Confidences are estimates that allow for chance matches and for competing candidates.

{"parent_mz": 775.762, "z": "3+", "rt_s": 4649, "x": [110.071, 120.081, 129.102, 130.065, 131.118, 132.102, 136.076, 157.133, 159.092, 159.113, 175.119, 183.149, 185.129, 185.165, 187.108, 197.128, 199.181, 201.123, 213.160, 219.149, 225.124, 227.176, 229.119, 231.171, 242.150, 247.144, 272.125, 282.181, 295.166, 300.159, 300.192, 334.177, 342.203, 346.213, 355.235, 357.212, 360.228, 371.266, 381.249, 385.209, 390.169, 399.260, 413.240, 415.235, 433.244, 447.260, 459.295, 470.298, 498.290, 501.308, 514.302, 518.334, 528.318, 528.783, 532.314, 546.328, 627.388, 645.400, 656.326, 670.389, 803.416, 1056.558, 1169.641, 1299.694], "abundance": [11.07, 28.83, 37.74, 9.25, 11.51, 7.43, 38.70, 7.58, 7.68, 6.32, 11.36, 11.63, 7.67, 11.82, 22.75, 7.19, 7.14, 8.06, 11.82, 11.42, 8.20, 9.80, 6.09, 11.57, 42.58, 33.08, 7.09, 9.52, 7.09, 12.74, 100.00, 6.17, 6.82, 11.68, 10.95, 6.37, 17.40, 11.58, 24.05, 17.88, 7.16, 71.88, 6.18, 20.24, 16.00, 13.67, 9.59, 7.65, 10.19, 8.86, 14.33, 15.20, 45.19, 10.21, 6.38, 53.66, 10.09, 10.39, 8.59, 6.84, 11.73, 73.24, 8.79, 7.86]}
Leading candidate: IQILADLLM[Oxidation]ELPGVTHNYLR (90%)
Molecular formula: C105H173N27O30S
Theoretical neutral mass: 2324.2562 Da
Matched intensity: 23%
Backbone bonds with an ion: 6 of 19
Measured neutral mass: 2324.264 Da
Residues whose order the peaks leave open: I1-Q2, L4-E10, P12-V14, T15-L19
Fragment annotation: 175.119 y1 +R, 803.416 y6, 1056.558 y9 +PGV, 528.783 y9 2+, 1169.641 y10 +L, 242.150 b2 +IQ, 355.235 b3 +I, 225.124 b2-NH3, 342.203 DLL internal, 390.169 LM[Oxidation]E internal, 413.240 ILAD internal, 110.071 Imm-H, 136.076 Imm-Y

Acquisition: The digesting enzyme was trypsin. Data were collected with HCD fragmentation on Orbitrap Exploris 480.